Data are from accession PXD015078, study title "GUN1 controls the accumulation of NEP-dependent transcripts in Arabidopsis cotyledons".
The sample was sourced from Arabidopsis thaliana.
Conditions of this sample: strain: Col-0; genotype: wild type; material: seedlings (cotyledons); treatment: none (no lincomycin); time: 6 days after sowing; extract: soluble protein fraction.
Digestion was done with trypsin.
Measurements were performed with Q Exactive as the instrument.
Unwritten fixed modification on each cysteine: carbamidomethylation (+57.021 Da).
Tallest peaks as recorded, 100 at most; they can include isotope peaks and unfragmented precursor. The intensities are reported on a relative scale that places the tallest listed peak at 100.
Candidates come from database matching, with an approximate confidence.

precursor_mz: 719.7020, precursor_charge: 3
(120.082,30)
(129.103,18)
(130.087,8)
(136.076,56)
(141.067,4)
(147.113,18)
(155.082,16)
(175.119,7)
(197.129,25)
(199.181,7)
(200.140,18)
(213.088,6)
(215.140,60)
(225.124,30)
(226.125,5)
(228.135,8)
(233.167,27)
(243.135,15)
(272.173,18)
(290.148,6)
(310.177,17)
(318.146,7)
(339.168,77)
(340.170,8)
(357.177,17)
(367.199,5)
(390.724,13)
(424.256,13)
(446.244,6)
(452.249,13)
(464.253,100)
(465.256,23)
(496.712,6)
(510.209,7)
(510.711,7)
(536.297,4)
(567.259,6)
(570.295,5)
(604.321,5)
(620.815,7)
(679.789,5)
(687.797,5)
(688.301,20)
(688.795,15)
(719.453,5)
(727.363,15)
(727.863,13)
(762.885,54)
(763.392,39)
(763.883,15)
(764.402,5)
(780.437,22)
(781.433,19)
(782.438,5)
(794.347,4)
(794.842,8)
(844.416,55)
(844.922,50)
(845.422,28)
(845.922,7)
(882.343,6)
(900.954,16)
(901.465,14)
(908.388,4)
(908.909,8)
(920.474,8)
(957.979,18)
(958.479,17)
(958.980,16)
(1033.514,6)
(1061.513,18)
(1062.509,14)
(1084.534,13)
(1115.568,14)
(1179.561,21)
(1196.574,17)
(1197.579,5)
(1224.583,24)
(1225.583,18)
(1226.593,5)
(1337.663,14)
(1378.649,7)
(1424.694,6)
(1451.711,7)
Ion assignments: 147.11 = y1, 310.18 = y2, 367.20 = y3, 464.25 = y4, 620.82 = y10++, 727.36 = y12++, 762.89 = y13++, 844.42 = y14++, 900.95 = y15++, 957.98 = y16++, 243.14 = b2, 357.18 = b3, 129.10 = y1-H2O, 130.09 = y1-NH3, 446.24 = y4-H2O, 225.12 = b2-H2O, 339.17 = b3-H2O, 452.25 = b4-H2O, 215.14 = a2, 155.08 = int(PG), 200.14 = int(LN-CO), 228.14 = int(LN), 318.15 = int(PGY), 136.08 = Y immonium, 226.13 = b2-H2O isotope, 340.17 = b3-H2O isotope, 465.26 = y4 isotope, 727.86 = y12++ isotope, 763.39 = y13++ isotope, 844.92 = y14++ isotope, 845.42 = y14++ 2nd isotope, 845.92 = y14++ 3rd isotope, 958.48 = y16++ isotope, 958.98 = y16++ 2nd isotope
Peptide: ELNLYANVRPCYSLPGYK - 99%
Modified residues: only the fixed ones
Molecular formula: C98H149N25O28S
Calculated monoisotopic mass: 2156.0725 Da
Precursor error: +5.4 ppm
Bond coverage: 10 of 17
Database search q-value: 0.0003
Observed mass: 2156.084 Da